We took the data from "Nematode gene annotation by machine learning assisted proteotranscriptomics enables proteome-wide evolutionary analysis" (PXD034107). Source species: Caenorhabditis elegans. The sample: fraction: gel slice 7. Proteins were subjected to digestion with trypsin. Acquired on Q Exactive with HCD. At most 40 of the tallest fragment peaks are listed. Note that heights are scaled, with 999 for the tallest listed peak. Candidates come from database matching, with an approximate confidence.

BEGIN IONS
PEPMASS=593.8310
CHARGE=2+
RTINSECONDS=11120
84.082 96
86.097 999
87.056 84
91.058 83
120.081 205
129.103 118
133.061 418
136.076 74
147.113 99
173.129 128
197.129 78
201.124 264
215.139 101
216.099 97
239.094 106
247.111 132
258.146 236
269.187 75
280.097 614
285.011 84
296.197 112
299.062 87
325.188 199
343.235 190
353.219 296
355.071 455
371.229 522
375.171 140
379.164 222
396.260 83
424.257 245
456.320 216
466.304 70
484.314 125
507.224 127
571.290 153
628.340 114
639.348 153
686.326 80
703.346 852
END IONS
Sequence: ISLGLPVGAVM[Oxidation]N
Match confidence: confident, 99%
Elemental formula: C52H91N13O16S
Monoisotopic mass: 1185.6427 Da
Precursor error: +4.0 ppm
Protein: Large ribosomal subunit protein uL14 (rpl-23, P48158)
Residues: 16-27
Observed mass: 1185.647 Da
Order not fixed by the main ion series: I1-S2, L3-G4, P6-V7, G8-A9
Peak identities: {"y_1": 133.06, "y_2": 280.10, "y_3": 379.16, "y_5": 507.22, "y_7": 703.35, "b_2": 201.12, "b_4": 371.23, "b_5": 484.31, "y_2-CH4SO": 216.10, "y_7-CH4SO": 639.35, "y_7-NH3": 686.33, "b_3-H2O": 296.20, "b_4-H2O": 353.22, "b_5-H2O": 466.30, "a_2": 173.13, "a_4": 343.24, "a_5": 456.32, "int PV": 197.13, "int VM[Oxidation]": 247.11, "int SLG": 258.15, "int PVGA": 325.19, "int GAVM[Oxidation]": 375.17, "int PVGAV": 424.26, "int PVGAVM[Oxidation]": 571.29, "Imm-L/I": 86.10, "Imm-N": 87.06}